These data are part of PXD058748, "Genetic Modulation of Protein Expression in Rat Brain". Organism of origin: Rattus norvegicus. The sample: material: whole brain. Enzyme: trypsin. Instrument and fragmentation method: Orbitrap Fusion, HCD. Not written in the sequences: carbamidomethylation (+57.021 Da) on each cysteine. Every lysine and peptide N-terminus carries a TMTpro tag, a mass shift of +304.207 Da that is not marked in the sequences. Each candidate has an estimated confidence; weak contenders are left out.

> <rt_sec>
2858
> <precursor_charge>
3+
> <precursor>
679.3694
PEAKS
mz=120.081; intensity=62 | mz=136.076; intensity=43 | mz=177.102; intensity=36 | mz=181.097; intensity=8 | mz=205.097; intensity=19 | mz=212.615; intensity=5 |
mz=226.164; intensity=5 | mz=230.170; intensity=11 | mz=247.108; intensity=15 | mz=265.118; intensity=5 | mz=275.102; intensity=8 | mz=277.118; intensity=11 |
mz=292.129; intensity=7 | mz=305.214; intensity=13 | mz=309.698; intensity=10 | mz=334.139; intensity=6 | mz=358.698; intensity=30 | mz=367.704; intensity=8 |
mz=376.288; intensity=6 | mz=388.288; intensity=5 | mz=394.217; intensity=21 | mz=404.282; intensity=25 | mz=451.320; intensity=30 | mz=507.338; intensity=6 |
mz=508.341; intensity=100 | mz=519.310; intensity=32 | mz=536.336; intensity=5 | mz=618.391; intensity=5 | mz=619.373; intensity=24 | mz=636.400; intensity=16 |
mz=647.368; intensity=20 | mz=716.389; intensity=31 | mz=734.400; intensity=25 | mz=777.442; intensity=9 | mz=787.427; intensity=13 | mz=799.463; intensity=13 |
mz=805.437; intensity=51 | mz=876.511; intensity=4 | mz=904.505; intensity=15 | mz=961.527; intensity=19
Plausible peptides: {"VDQSAVGFEYQGK": "99%"}
Mods: only the fixed ones | Formula: C79[13C]14H144N18[15N]4O28 | Explained intensity: 82% | Bond coverage: 11 of 12 | Neutral mass: 2035.086 Da | Residues the ladder does not order: F8-E9
Annotated peaks: 508.341 y2; 120.081 imm(F); 805.437 b5; 136.076 imm(Y); 177.102 int GF-CO; 519.310 b2; 716.389 b4-H2O; 451.320 y1; 734.400 b4; 404.282 b1; 619.373 a3; 647.368 b3; 205.097 int GF; 961.527 b7; 636.400 y3; 904.505 b6; 787.427 b5-H2O; 305.214 tag ion; 799.463 y4; 277.118 int FE; 777.442 a5; 292.129 int YQ; 376.288 a1; 334.139 int GFE; 226.164 y1 2+; 618.391 y3-H2O; 876.511 a6